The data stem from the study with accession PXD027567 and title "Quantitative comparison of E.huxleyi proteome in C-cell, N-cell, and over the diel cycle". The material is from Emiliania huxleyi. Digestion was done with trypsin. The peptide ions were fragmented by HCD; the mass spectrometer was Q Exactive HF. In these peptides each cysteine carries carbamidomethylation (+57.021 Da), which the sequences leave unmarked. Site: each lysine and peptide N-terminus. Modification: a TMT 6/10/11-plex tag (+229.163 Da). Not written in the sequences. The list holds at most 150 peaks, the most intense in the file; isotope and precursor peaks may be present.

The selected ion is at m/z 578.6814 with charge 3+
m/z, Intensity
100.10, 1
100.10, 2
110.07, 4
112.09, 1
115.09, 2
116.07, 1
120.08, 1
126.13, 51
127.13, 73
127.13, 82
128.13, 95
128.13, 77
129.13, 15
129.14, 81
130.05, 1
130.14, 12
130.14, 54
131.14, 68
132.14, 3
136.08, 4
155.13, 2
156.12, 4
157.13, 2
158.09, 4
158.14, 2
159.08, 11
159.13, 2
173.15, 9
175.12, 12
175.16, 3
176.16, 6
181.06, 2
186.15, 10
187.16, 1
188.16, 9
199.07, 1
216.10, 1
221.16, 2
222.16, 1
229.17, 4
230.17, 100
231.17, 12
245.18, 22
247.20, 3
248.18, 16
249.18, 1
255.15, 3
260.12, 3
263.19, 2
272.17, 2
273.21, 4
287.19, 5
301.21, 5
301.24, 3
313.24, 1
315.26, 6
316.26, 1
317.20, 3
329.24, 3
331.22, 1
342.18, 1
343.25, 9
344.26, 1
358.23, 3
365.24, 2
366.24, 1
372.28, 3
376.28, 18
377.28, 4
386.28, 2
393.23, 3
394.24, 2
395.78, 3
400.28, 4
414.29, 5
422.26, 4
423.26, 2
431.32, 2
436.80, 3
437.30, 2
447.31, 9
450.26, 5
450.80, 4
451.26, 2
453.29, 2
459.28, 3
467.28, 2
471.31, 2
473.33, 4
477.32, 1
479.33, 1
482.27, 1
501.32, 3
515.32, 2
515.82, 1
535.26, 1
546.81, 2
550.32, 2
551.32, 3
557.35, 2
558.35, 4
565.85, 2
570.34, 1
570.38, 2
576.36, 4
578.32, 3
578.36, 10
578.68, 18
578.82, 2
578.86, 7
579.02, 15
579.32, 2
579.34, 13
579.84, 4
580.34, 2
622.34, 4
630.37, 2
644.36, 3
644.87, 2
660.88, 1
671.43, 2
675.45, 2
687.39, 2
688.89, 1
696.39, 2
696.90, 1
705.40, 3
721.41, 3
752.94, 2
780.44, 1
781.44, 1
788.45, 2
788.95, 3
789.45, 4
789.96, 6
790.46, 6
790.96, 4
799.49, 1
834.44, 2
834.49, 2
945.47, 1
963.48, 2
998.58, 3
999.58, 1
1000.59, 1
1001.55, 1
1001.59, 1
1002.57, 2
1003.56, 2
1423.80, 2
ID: LAKEEEEAK
Confidence: 99%
Mods: only the fixed ones; Error: +2.5 ppm; Cleavages seen: 8 of 8; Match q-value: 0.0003
Fragment annotation: whole tag = 230.17; tag reporter = 128.13; tag reporter = 127.13; tag reporter = 129.14; tag reporter = 128.13; tag reporter = 127.13; tag reporter = 131.14; tag reporter = 130.14; tag reporter = 126.13; y1 = 376.28; precursor³⁺ = 578.68; tag reporter = 129.13; precursor³⁺+i = 579.02; tag reporter = 130.14; whole tag+i = 231.17; b1 = 343.25; y2 = 447.31; a1 = 315.26; b2 = 414.29; y3 = 576.36; y3-H2O = 558.35; b4²⁺ = 450.80; y1+i = 377.28; tag reporter+i = 132.14; b7²⁺ = 644.36; y4 = 705.40; b3²⁺ = 386.28; y8²⁺ = 696.39; y6 = 963.48; b7²⁺+i = 644.87; b5²⁺ = 515.32; y4-H2O = 687.39; y5 = 834.44; y7²⁺ = 660.88; y8²⁺+i = 696.90; b5²⁺+i = 515.82; b1+i = 344.26; y6-H2O = 945.47; a1+i = 316.26